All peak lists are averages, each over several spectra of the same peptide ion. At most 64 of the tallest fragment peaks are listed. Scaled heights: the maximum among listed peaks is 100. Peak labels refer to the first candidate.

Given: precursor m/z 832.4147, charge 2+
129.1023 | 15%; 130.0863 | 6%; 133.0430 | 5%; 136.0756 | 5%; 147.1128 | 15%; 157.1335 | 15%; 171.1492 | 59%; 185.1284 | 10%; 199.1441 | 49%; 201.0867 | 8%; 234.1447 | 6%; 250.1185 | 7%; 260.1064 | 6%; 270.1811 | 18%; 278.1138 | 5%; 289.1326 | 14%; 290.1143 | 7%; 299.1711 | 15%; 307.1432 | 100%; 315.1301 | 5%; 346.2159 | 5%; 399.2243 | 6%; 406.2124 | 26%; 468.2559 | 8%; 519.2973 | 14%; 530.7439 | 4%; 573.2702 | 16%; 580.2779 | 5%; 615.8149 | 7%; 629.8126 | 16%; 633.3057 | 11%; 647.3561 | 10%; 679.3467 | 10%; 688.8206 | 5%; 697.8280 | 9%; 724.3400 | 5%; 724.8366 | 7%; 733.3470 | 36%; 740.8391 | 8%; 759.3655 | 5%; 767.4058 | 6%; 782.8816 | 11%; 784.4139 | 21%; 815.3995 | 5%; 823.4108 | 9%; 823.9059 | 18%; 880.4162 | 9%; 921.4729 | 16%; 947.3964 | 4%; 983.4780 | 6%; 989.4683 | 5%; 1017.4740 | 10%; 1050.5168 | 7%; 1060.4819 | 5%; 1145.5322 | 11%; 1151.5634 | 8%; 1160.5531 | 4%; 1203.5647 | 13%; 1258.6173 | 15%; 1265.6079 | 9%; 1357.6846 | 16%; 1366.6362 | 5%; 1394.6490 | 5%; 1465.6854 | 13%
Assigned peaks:
mz,ion
129.1023,y1-H2O+
130.0863,y1-NH3+
133.0430,immonium C(cam)
147.1128,y1+
171.1492,a2+
199.1441,b2+
201.0867,internal AE
260.1064,internal VC(+57.02)
270.1811,b3+
289.1326,y2-H2O+
290.1143,y2-NH3+
307.1432,y2+
315.1301,internal AEN
399.2243,b4+
406.2124,y3+
519.2973,y4+
573.2702,b10++
629.8126,b11++
633.3057,y10++
647.3561,y5+
679.3467,b12++
688.8206,y11-H2O++
697.8280,y11++
724.3400,y12-H2O++
724.8366,y12-NH3++
733.3470,y12++
759.3655,b13++
782.8816,y13++
784.4139,y6+
823.4108,p-H2O++
823.9059,p-NH3++
880.4162,b8+
921.4729,y7+
989.4683,a9+
1017.4740,b9+
1050.5168,y8+
1145.5322,b10+
1151.5634,y9+
1258.6173,b11+
1265.6079,y10+
1357.6846,b12+
1394.6490,y11+
1465.6854,y12+
Matches:
1. VVAENTEHHQLVC(+57.02)K: firm
Modifications: carbamidomethylation on C13; Calculated monoisotopic mass: 1662.8148 Da; Share of listed intensity explained: 82%

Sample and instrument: Taxonomy: Escherichia coli. Note that fragmentation was by HCD.